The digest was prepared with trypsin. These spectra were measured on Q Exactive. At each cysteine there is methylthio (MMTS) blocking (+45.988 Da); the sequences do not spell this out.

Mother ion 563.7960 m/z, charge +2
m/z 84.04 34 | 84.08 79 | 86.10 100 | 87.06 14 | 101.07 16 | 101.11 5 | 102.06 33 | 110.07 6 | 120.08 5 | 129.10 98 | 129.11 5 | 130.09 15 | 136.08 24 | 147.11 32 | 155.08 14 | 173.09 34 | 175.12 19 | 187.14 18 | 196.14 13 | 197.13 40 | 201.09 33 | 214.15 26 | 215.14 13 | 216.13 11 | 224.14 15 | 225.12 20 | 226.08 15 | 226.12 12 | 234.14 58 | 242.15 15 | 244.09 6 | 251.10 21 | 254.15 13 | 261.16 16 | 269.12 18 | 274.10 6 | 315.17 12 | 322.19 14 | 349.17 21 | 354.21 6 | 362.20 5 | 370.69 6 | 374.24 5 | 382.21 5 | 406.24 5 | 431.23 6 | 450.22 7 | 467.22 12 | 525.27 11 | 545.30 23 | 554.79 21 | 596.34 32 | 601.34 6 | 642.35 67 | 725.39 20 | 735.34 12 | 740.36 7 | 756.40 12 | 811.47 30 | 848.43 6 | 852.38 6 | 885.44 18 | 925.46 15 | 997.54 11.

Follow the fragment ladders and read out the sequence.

The neutral mass of the precursor (m/z 563.7960, 2+) is 1125.577 Da.

The y series goes from the C-terminus, and its starting value is water plus a proton (19.018):
y1 147.11: +128.09 = K
y2 261.16: +114.05 = N
y3 374.24: +113.08 = L/I
y5 545.30: +171.06 = possibly G + N (order not shown)
y6 642.35: +97.05 = P
y7 756.40: +114.05 = N
y8 885.44: +129.04 = E
Gap from the last y ion to MH+: 241.14 = possibly L/I + Q (order not shown)

Result: (241.14 Da)ENP(171.06 Da)LNK, incomplete where a mass is shown. Mass does not tell L from I, so L stands for either.

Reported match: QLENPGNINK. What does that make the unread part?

241.14: QL, 241.143 by calculation
171.06: GN, 171.064 by calculation
Peptide mass: 1125.578 Da (calculated).

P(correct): 0.99
Matched peaks:
immonium L/I: 86.10
y1-H2O: 129.10
immonium K-NH3: 84.08
y6: 642.35
immonium E-H2O: 84.04
immonium E: 102.06
y1: 147.11
a2: 214.15
y5: 545.30
precursor-H2O(2+): 554.79
b2-NH3: 225.12
internal-NPG: 269.12
y8: 885.44
a1: 101.07
y2: 261.16
b2-H2O: 224.14
y1-NH3: 130.09
b2: 242.15
immonium N: 87.06
b4-H2O: 467.22
b7-H2O: 735.34
y7: 756.40
b8-H2O: 848.43
internal-PGNI: 382.21
immonium K: 101.11
y3: 374.24
Likely interfering peptide: AEAESLYQSK [z=2] - b2 201.09, y2 234.14, y3 362.20, y4 525.27, y6 725.39, y8 925.46